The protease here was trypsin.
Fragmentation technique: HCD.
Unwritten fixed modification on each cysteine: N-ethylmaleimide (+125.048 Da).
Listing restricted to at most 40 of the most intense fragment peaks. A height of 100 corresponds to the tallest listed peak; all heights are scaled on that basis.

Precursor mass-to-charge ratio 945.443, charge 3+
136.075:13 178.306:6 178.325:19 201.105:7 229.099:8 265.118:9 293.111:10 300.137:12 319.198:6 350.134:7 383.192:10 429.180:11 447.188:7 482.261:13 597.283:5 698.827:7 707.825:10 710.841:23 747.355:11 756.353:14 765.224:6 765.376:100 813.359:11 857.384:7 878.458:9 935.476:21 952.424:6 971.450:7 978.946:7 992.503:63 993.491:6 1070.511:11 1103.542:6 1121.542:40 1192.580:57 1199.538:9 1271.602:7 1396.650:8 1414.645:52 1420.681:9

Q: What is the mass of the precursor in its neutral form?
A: Neutral mass: 2833.307 Da; formula: (m/z − 1.00728) × 3.

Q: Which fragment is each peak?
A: 765.376 -> y7; 992.503 -> y10; 1192.580 -> y12; 1414.645 -> b12; 1121.542 -> y11; 710.841 -> y14++; 935.476 -> y9; 756.353 -> b13++; 482.261 -> y4; 136.075 -> immonium Y; 300.137 -> int PMA; 429.180 -> int PMAE; 1070.511 -> b9; 747.355 -> y7-H2O; 813.359 -> b14-NH3++; 707.825 -> b12++; 383.192 -> y7++; 293.111 -> b2; 265.118 -> a2; 878.458 -> y8; 1420.681 -> y14; 1396.650 -> b12-H2O; 229.099 -> int PM; 201.105 -> int PM-CO; 447.188 -> int PADY; 698.827 -> b12-H2O++; 978.946 -> b18++; 350.134 -> b3; 971.450 -> b8; 857.384 -> b15++; 1271.602 -> y24++; 1103.542 -> y11-H2O; 319.198 -> y3; 597.283 -> y5

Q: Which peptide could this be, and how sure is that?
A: YEGIQ[+0.9840]LEHVETNPMAEGGLPADYTAK
P(correct): 90%

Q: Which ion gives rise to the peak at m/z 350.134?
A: The peak at m/z 350.134 is b3: the first 3 residues (YEG), charge 1+.

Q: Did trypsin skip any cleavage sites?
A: No.